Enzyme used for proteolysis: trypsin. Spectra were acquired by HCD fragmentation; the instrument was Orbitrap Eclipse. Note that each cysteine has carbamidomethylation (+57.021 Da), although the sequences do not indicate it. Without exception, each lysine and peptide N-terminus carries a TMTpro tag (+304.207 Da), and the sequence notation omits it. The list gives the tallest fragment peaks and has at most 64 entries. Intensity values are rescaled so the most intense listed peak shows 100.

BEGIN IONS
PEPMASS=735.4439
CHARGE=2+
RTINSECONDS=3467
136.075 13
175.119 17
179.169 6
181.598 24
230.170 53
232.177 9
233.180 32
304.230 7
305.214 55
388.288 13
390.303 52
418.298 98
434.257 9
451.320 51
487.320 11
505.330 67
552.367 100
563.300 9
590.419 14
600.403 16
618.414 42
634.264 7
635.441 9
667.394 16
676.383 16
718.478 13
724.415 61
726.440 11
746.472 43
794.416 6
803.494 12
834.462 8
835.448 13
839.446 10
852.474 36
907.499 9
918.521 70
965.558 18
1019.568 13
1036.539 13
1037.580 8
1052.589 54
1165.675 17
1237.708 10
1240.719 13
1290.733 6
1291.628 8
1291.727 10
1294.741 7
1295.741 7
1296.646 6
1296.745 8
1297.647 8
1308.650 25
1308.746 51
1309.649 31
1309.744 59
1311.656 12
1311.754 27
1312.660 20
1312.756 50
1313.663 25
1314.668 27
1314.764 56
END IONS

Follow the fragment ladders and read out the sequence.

The neutral mass of the precursor (m/z 735.4439, 2+) is 1468.873 Da.

y series (read from the C-terminus; start 19.018, water plus a proton):
y1 451.320: +432.302 = K(+304.21)
y2 552.367: +101.047 = T
y3 667.394: +115.027 = D
y4 724.415: +57.021 = G
y5 852.474: +128.059 = Q
y6 965.558: +113.084 = L/I
y7 1052.589: +87.031 = S
Subtract the last y ion from the whole peptide (MH+): 417.29 = L/I with the terminal +304.21

b series, read from the N-terminus, starting from a proton (1.007):
b1 418.298: +417.291 = L/I with the terminal +304.21
b2 505.330: +87.032 = S
b3 618.414: +113.084 = L/I
b4 746.472: +128.058 = Q
b5 803.494: +57.022 = G
b6 918.521: +115.027 = D
b7 1019.568: +101.047 = T
From the last b ion to the whole peptide (MH+ - H2O): 432.30 = K(+304.21)

The match is the peptide LSLQGDTK. Its calculated mass is 1468.875 Da. Telling L from I takes more than these masses.

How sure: confident
Annotation:
- 552.367: y2
- 418.298: b1
- 918.521: b6
- 505.330: b2
- 724.415: y4
- 305.214: cleaved tag
- 1052.589: y7
- 390.303: a1
- 451.320: y1
- 746.472: b4
- 618.414: b3
- 852.474: y5
- 965.558: y6
- 600.403: b3-H2O
- 667.394: y3
- 590.419: a3
- 718.478: a4
- 835.448: y5-NH3
- 1019.568: b7
- 803.494: b5
- 487.320: b2-H2O
- 726.440: parent-H2O^2+
- 834.462: y5-H2O
Apparently also in the isolation window: EELYQNLTR (2+), giving y1 175.119, b2 563.300, b3 676.383, y6 794.416, b4 839.446, y7 907.499, y8 1036.539